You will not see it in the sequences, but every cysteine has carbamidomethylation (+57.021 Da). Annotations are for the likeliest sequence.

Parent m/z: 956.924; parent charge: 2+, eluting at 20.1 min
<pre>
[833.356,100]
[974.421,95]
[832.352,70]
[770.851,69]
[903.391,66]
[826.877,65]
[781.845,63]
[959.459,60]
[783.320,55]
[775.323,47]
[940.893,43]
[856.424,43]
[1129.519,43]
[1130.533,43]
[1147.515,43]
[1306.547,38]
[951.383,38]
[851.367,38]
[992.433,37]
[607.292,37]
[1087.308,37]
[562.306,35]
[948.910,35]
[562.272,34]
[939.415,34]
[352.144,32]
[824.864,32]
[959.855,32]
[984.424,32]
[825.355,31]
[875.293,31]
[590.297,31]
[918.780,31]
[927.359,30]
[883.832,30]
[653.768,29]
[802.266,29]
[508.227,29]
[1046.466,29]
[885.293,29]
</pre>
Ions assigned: 775.323 y7; 832.352 y8 +G; 903.391 y9 +A; 974.421 y10 +A; 1306.547 y13 +CTA; 653.768 y13^2; 824.864 y17^2; 352.144 b3 +TYS; 508.227 b5 +VG; 607.292 b6 +V; 939.415 b9 +CTA; 992.433 b10-18
Peptide matches: {"TYSVGVCTAAAGPEQGGCK": "90%"}
Modifications: only the fixed ones | Explained intensity: 32% | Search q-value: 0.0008

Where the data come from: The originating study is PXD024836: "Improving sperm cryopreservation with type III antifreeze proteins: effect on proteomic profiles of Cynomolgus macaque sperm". The sample: organism: Macaca fascicularis; material: sperm. The digestion used trypsin. Data acquired on timsTOF Pro.